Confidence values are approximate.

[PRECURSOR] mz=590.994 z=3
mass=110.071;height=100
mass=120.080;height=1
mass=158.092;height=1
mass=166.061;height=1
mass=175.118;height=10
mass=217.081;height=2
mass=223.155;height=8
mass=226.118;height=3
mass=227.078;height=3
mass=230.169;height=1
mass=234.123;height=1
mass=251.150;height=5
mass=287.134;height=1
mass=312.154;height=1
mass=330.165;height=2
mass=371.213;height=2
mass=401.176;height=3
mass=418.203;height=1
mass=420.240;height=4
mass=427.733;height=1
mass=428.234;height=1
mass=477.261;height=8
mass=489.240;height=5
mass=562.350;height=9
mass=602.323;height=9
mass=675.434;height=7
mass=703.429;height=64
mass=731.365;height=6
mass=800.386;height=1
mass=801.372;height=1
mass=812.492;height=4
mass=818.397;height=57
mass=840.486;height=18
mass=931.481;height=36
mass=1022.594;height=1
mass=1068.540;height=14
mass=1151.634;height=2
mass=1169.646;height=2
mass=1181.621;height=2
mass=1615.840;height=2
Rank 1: [TMTpro]-DGLLHISEIANER
Estimated probability: 99%
Modifications: a TMTpro tag on the N-terminus
Matched intensity: 96%
Bonds covered: 11 of 12
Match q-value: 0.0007
Peak assignments:
ion	m/z
imm H	110.07
y1-17	158.09
y1	175.12
SE internal	217.08
LH-28 internal	223.16
LH internal	251.15
y2-17	287.13
ISE-18 internal	312.15
ISE internal	330.17
y3-17	401.18
y3	418.20
b1	420.24
b2	477.26
y4	489.24
a3	562.35
y5	602.32
a4	675.43
b4	703.43
y6	731.37
y7-18	800.39
y7-17	801.37
a5	812.49
y7	818.40
b5	840.49
y8	931.48
b7-18	1022.59
y9	1068.54
b8-18	1151.63
b8	1169.65
y10	1181.62

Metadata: For digestion, trypsin was used. Instrument: Orbitrap Exploris 480. Fragments with a clear isotope pattern were recalculated as singly charged ions.